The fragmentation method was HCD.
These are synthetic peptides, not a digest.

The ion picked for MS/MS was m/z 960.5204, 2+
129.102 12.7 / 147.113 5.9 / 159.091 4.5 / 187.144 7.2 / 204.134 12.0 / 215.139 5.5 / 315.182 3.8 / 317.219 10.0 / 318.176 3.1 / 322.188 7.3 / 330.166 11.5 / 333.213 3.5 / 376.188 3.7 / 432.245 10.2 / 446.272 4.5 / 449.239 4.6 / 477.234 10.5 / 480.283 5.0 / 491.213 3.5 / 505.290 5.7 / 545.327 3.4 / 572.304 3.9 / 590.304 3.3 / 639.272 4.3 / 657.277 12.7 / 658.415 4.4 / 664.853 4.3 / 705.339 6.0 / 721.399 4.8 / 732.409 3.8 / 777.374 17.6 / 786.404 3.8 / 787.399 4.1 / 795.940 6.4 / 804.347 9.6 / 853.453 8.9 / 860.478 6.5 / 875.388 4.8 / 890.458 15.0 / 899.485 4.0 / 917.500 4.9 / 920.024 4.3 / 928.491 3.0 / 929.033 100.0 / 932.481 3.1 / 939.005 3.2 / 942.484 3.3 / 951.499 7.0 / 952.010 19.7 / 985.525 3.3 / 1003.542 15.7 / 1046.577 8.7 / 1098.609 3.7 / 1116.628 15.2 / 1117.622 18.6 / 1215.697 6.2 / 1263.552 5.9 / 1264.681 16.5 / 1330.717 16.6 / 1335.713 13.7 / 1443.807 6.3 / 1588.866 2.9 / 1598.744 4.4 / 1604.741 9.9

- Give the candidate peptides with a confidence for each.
  * TLDFIDVLLLSEDKNGK, 99%

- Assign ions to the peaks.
  y1-H2O = 129.102 | y1 = 147.113 | a2 = 187.144 | y2 = 204.134 | b2 = 215.139 | y3 = 318.176 | b3 = 330.166 | internal LDF = 376.188 | y4 = 446.272 | a4 = 449.239 | b4 = 477.234 | internal DFID = 491.213 | b5-H2O = 572.304 | b6 = 705.339 | y7 = 777.374 | b7-H2O = 786.404 | y14^2 = 795.940 | y15^2 = 853.453 | y8 = 890.458 | b8-H2O = 899.485 | b8 = 917.500 | precursor-NH3^2 = 952.010 | y9-H2O = 985.525 | y9 = 1003.542 | y10-H2O = 1098.609 | y10 = 1116.628 | y11 = 1215.697 | y12 = 1330.717 | y13 = 1443.807

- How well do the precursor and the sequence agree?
  The calculated m/z equals 960.5199; accordingly, the error equals +0.6 ppm.

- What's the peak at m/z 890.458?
  The peak at m/z 890.458 is assigned to y8, which represents the last 8 residues (LSEDKNGK), charge 1+.